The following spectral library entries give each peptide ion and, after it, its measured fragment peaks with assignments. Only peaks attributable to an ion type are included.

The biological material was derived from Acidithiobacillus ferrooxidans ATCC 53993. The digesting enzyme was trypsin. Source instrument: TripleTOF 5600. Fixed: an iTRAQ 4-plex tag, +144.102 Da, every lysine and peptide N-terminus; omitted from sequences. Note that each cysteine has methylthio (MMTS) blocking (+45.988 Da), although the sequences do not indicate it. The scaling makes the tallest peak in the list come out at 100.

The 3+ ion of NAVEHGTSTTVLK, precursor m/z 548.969
110.071, 30 Imm-H | 231.155, 7 a1 | 259.153, 26 b1 | 291.215, 52 y1 | 330.187, 28 b2 |
404.293, 58 y2 | 418.213, 11 b7-H2O++ | 427.210, 14 b7++ | 429.258, 36 b3 | 503.366, 28 y3 |
530.302, 16 a4 | 558.297, 100 b4 | 604.418, 20 y4 | 695.349, 18 b5 | 705.462, 14 y5 |
752.374, 17 b6 | 792.481, 13 y6 | 893.532, 7 y7 | 923.425, 12 b8-NH3 | 950.552, 11 y8
P(correct): 99%

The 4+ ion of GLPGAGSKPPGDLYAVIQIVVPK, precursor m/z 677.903
136.076, 13 Imm-Y | 145.109, 12 cleaved tag | 202.133, 11 b1 | 287.217, 13 a2 | 291.211, 30 y1 |
315.213, 24 b2 | 388.265, 100 y2 | 469.285, 8 b4 | 487.329, 17 y3 | 540.317, 9 b5 |
586.404, 7 y4 | 604.354, 7 b11++ | 642.363, 23 int PGAGSK | 699.487, 9 y5 | 827.524, 7 y6 |
938.569, 8 b8-H2O | 956.575, 15 b8 | 1322.717, 52 b12 | 1407.800, 8 a13 | 1435.797, 41 b13 |
1598.865, 31 b14 | 1669.886, 32 b15 | 1768.958, 18 b16
P(correct): 99%